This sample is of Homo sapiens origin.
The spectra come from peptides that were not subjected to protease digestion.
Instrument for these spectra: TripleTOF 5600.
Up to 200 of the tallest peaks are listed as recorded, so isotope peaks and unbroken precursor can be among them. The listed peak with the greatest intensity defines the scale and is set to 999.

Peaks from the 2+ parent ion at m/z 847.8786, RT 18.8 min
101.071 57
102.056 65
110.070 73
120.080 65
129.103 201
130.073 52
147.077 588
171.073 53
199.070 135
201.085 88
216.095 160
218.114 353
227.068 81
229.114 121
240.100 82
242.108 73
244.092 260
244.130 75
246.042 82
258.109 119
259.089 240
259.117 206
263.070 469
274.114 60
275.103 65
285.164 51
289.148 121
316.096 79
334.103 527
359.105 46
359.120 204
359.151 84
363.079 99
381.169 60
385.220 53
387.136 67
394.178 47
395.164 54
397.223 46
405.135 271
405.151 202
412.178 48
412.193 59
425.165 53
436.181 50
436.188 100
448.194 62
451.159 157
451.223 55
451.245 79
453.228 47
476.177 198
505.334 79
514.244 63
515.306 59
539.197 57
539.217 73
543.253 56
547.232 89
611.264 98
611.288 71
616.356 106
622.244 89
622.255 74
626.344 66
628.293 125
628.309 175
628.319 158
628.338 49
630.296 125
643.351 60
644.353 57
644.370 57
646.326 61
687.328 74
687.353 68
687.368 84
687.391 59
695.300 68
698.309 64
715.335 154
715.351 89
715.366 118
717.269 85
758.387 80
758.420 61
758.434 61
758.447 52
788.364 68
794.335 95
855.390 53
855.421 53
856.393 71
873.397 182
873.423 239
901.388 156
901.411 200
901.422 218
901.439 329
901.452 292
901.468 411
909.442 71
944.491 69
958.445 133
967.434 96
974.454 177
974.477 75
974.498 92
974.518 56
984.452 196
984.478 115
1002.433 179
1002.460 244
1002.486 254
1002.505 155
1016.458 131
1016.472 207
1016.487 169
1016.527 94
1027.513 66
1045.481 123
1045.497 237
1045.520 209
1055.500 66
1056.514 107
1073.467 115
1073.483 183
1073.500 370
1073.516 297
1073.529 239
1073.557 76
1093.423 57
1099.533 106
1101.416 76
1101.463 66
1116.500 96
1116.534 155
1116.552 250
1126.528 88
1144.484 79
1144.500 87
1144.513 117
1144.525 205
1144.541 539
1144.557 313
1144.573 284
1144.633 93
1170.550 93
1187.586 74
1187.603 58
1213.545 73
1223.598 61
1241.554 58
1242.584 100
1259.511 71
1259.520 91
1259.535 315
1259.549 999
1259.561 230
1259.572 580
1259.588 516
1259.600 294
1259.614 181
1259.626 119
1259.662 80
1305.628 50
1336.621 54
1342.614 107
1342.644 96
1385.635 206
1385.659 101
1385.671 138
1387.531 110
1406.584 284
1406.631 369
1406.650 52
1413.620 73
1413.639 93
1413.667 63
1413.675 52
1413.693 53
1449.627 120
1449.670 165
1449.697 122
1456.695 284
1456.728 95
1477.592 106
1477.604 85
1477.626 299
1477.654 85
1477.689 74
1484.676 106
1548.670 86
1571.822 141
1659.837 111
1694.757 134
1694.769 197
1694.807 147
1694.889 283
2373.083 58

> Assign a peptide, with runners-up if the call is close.
* NEDLRSWTAADM[+15.9949]AAQ (prob. 0.99)

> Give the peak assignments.
y1 (147.077); b10 (1144.541); internal ADM[+15.9949] (334.103); b9 (1073.500); y2 (218.114); b13 (1477.626); b12 (1406.584); b2 (244.092); b8 (1002.460); a7 (873.423); a9 (1045.497); b11 (1259.561); b3 (359.120); b7 (901.411); b8-H2O (984.452); b5 (628.309); a2 (216.095); a10 (1116.534); b6 (715.335); precursor (1694.757); b11^2+ (630.296); y3 (289.148); a13 (1449.627); internal AAD (258.109); b12-CH4SO (1342.614); b14-CH4SO (1484.676); y4 (436.188); b5-NH3 (611.264); y8 (794.335); b13-CH4SO (1413.639); y6 (622.244); y2-NH3 (201.085); b10-H2O (1126.528); b14 (1548.670); internal TAAD (359.151); b2-NH3 (227.068); internal TAA (244.130); a8 (974.477); b12-NH3^2+ (695.300); b9-H2O (1055.500); imm(E) (102.056); b6-NH3 (698.309); b11-H2O (1241.554); imm(Q) (101.071); y12 (1336.621); internal DLR (385.220)

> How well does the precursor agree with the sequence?
Against the calculated m/z of 847.8756, the error is +3.6 ppm.

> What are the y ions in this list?
y1, y2, y3, y4, y6, y8 and y12.